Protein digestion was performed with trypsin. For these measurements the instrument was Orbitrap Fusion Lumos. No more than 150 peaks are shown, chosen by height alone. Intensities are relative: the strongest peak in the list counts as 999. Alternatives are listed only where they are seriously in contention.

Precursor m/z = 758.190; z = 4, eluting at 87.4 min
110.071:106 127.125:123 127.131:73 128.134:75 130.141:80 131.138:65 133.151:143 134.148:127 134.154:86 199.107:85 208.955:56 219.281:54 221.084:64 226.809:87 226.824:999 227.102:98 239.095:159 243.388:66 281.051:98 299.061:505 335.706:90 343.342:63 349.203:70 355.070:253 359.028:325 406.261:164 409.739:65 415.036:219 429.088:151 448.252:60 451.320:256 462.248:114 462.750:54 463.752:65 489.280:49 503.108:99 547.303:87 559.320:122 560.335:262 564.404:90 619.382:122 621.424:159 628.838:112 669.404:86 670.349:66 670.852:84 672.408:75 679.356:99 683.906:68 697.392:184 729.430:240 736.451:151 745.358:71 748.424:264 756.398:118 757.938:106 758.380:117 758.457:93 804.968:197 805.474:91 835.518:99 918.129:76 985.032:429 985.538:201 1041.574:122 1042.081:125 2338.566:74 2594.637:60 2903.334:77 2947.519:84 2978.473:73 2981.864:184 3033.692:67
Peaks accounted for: reporter at 127.125 | reporter at 127.131 | reporter at 128.134 | reporter at 130.141 | reporter at 131.138 | reporter at 133.151 | reporter at 134.148 | reporter at 134.154 | y1 at 451.320 | y2 at 564.404 | b5++ at 619.382 | y3 at 621.424 | b6++ at 683.906 | y4 at 736.451 | b7++ at 748.424 | b8++ at 804.968 | b8++ M+1 at 805.474 | y5 at 835.518 | b12++ at 985.032 | b12++ M+1 at 985.538 | b13++ at 1041.574 | b13++ M+1 at 1042.081
Candidates: {"(+304.21)-C(+57.02)INK(+304.21)LEEITSGDLIVDGLK(+304.21)": "99%"}
PTMs: a TMTpro tag on the N-terminus, carbamidomethylation on C1, a TMTpro tag on K4 and a TMTpro tag on K19
Calculated mass: 3028.7300 Da
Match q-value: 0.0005
Neutral mass: 3028.731 Da